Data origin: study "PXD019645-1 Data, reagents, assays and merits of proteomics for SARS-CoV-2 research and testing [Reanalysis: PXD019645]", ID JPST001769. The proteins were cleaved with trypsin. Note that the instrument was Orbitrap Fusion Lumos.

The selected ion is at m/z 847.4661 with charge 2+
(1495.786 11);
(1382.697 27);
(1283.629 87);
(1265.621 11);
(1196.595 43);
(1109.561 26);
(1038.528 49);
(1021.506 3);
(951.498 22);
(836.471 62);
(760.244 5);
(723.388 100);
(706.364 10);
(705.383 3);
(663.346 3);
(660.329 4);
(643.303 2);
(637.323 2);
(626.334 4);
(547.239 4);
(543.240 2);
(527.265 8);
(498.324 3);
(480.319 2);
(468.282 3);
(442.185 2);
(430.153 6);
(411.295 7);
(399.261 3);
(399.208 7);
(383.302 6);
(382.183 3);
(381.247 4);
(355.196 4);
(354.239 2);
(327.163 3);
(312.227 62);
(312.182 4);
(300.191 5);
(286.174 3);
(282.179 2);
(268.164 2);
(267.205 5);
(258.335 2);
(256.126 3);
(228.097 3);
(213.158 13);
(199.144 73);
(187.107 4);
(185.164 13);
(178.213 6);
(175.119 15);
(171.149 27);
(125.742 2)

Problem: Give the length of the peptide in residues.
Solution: A total of 16 residues.

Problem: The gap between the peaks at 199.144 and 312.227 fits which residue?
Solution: The gap comes to 113.083. The residue that fits is leucine or isoleucine (L/I), residue mass 113.084.

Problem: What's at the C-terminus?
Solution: Arginine (R)

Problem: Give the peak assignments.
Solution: [(175.119, "y1 +R"), (399.208, "y3 +SH"), (527.265, "y4 +Q"), (626.334, "y5 +V"), (723.388, "y6 +P"), (836.471, "y7 +I"), (951.498, "y8 +D"), (1038.528, "y9 +S"), (1109.561, "y10 +A"), (1196.595, "y11 +S"), (1283.629, "y12 +S"), (1382.697, "y13 +V"), (1495.786, "y14 +L"), (199.144, "b2 +VV"), (312.227, "b3 +L"), (411.295, "b4 +V"), (498.324, "b5 +S"), (382.183, "y3-NH3"), (705.383, "y6-H2O"), (706.364, "y6-NH3"), (1021.506, "y9-NH3"), (1265.621, "y12-H2O"), (480.319, "b5-H2O"), (171.149, "a2"), (383.302, "a4"), (185.164, "int(VL-CO)"), (187.107, "int(VS)"), (213.158, "int(VL)"), (282.179, "int(LVS-H2O)"), (300.191, "int(LVS)"), (399.261, "int(VLVS)")]

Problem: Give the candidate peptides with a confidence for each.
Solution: VVLVSSASDIPVQSHR
Confidence in the match: 0.99

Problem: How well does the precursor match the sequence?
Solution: The deviation from the calculated m/z of 847.4652 is +1.0 ppm.